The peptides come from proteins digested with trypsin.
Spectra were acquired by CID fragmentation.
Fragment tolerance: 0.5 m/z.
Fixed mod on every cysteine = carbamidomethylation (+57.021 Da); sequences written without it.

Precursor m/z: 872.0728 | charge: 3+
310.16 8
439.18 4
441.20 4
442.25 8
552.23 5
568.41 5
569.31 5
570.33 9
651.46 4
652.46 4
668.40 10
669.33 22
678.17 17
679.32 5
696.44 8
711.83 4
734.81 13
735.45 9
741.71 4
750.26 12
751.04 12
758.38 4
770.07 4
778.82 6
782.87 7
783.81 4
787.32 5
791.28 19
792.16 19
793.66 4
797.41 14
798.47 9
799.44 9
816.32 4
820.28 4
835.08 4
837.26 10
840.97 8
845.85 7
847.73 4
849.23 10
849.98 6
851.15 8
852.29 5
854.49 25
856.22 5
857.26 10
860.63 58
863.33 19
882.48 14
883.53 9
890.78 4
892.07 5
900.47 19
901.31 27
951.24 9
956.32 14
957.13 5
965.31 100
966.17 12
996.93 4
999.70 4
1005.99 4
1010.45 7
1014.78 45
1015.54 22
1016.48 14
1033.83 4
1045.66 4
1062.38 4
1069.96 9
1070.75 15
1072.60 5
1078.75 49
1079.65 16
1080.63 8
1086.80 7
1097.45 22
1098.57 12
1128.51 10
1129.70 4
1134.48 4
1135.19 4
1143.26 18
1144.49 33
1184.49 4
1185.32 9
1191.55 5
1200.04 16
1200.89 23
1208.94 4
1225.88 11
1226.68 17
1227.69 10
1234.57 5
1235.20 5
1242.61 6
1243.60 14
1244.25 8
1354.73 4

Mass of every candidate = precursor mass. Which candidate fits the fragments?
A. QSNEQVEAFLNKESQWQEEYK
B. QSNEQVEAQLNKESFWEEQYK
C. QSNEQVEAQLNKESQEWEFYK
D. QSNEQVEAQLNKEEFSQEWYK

Answer: A
Matches (b and y ions) = 21 for A, 13 for B, 14 for C and 10 for D.

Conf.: high, 99%
Explained peaks: 965.31 -> y15 2+, 1078.75 -> y17 2+, 1014.78 -> y16 2+, 1144.49 -> b19-H2O 2+ or b19-NH3 2+, 1097.45 -> y8, 900.47 -> y14 2+, 791.28 -> y12 2+, 1143.26 -> y18 2+, 1226.68 -> y9, 678.17 -> y10 2+ or y5-H2O, 1200.04 -> y19 2+, 797.41 -> b7-H2O, 1243.60 -> y20 2+, 882.48 -> y6, 734.81 -> y11 2+, 1098.57 -> y8 isotope, 1227.69 -> y9 isotope, 1128.51 -> b10-H2O, 668.40 -> b6-H2O, 798.47 -> b7-H2O isotope, 883.53 -> y6 isotope, 696.44 -> y5, 310.16 -> y2, 1010.45 -> y7, 1242.61 -> b11-H2O, 569.31 -> b5-H2O, 568.41 -> y4, 1129.70 -> b10-H2O isotope, 441.20 -> b4-H2O, 1354.73 -> y10, 439.18 -> y3